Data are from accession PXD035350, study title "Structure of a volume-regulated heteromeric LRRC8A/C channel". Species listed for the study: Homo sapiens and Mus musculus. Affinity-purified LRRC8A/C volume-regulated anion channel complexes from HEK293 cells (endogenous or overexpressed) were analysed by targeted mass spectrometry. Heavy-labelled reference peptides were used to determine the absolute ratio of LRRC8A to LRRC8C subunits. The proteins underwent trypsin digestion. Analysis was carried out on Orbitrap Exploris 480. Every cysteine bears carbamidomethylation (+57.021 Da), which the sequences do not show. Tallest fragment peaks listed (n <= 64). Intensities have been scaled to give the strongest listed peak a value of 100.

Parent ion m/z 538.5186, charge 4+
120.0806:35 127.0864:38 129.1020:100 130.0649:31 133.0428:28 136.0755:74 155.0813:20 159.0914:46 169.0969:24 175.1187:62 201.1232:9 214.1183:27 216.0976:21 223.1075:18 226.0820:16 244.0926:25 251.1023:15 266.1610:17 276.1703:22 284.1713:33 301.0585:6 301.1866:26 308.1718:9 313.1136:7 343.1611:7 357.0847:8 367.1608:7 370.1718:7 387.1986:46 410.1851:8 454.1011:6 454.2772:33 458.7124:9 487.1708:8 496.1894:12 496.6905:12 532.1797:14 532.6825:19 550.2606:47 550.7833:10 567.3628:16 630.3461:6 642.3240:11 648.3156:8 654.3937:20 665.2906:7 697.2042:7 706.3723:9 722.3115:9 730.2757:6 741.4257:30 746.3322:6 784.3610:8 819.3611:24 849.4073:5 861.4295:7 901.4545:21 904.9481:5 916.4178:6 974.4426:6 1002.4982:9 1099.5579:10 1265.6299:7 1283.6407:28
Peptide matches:
- VNESYFKPSPTCSSIGLHK (prob. 0.99)
Modified residues: only the fixed ones
Monoisotopic mass: 2150.0466 Da
Mass error: -0.6 ppm
Matched intensity: 44%
Cleavages seen: 13 of 18
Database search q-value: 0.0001
Species: Homo sapiens
Precursor neutral mass: 2150.045 Da
Order not shown by the fragments: V1-N2, Y5-F6, P8-S9, G16-L17, H18-K19
Identified fragments: 120.08 (F immonium), 129.10 (y1-H2O), 133.04 (C(cam) immonium), 136.08 (Y immonium), 214.12 (b2), 266.16 (y2-H2O), 284.17 (y2), 308.17 (internal GLH), 343.16 (b3), 454.28 (y4), 567.36 (y5), 642.32 (y12^2+), 654.39 (y6), 706.37 (y13^2+), 722.31 (b6-H2O), 741.43 (y7), 861.43 (y15^2+), 901.45 (y8), 904.95 (y16^2+), 1002.50 (y9), 1099.56 (y10), 1265.63 (y12-H2O), 1283.64 (y12)